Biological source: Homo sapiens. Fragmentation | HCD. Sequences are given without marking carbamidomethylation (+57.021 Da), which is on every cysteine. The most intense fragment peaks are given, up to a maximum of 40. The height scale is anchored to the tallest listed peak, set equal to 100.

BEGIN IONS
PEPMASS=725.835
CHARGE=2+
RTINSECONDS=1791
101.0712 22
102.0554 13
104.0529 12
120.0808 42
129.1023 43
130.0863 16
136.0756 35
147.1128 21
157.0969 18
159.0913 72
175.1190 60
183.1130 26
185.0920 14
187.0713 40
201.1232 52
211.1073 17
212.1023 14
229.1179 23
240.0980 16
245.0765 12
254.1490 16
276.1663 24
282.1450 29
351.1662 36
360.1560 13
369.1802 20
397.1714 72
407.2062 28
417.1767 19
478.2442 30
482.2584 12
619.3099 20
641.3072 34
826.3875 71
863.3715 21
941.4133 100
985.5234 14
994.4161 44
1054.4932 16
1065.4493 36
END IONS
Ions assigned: Q immonium at 101.07, M immonium at 104.05, Y immonium at 136.08, y1 at 175.12, a2 at 183.11, AD internal at 187.07, DI-CO internal at 201.12, b2 at 211.11, DI internal at 229.12, a3 at 254.15, y2 at 276.17, b3 at 282.15, b4 at 397.17, y3 at 407.21, y4 at 478.24, y5 at 641.31, y7 at 826.39, y8 at 941.41, y9 at 1054.49
Hits:
1) [Gln->pyro-Glu]-QVADIDGQYAMTR | 99%
Share of listed intensity explained: 58%
Cleavages seen: 10 of 12
Organism: Homo sapiens